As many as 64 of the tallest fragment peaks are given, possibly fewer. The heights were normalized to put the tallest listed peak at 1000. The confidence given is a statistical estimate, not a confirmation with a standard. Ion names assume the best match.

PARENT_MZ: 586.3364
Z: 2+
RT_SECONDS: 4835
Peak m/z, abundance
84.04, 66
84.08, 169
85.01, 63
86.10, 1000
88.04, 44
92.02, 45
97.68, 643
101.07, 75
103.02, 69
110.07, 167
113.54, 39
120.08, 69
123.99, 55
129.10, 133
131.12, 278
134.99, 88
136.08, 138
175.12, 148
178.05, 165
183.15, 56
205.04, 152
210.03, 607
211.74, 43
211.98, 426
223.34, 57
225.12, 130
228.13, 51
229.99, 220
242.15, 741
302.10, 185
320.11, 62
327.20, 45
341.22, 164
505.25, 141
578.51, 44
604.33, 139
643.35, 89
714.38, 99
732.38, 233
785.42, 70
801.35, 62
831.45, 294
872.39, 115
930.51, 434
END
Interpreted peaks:
175.12  y1 +R
505.25  y4 +MAQ
604.33  y5 +V
732.38  y6 +Q
831.45  y7 +V
930.51  y8 +V
242.15  b2 +IQ
341.22  b3 +V
225.12  b2-NH3
228.13  internal-QV
327.20  internal-QVV
84.04  imm. Q-NH3
86.10  imm. L/I
101.07  imm. Q
Leading candidate: IQVVQVMAQR
Assignment confidence: very strong
PTMs: none
Calculated mass: 1170.6543 Da
Precursor mass error: +3.4 ppm
Explained intensity: 45%
Bonds covered: 6 of 9
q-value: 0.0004
Protein's organism: Leishmania tarentolae
Order not shown by the fragments: I1-Q2, M7-Q9

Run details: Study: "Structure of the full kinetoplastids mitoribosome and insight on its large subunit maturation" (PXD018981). Organisms in this study: Leishmania tarentolae and Trypanosoma cruzi cruzi. Digestion: trypsin. These are HCD spectra acquired on Q Exactive.